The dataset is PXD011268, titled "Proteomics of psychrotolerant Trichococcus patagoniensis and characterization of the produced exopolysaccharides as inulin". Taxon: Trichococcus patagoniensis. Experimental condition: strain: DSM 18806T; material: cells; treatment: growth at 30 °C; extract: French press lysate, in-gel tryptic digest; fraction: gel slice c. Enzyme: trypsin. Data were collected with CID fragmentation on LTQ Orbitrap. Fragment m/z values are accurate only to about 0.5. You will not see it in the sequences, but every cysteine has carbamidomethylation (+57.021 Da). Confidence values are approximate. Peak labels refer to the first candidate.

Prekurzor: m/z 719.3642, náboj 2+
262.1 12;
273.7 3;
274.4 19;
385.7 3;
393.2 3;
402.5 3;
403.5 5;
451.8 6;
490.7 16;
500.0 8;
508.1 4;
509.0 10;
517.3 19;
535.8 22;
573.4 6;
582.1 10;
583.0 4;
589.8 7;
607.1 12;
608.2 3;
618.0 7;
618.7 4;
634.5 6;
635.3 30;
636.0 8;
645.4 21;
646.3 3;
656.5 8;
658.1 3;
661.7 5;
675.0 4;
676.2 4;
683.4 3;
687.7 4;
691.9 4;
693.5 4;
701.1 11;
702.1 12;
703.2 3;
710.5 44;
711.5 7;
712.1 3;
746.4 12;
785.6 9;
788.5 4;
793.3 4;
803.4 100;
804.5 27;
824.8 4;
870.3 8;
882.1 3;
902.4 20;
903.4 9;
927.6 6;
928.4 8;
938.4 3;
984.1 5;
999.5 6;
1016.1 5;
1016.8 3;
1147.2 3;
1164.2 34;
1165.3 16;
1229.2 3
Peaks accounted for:
274.4: y2 +VR
517.3: y4 +NE
645.4: y5 +K
746.4: y6 +T
803.4: y7 +G
902.4: y8 +V
451.8: y8(2+)
509.0: y9(2+) +N
635.3: b5
793.3: b7 +GT
999.5: y9-NH3
508.1: a4
607.1: a5
710.5: prec-H2O(2+)
646.3: y5 isotope
804.5: y7 isotope
Match: (pyro)-QYFNVGTKNEVR
Estimated confidence: firm
PTMs: cyclisation to pyroglutamate on the N-terminus
Elemental formula: C64H96N18O20
Matched intensity: 51%
Observed mass: 1436.714 Da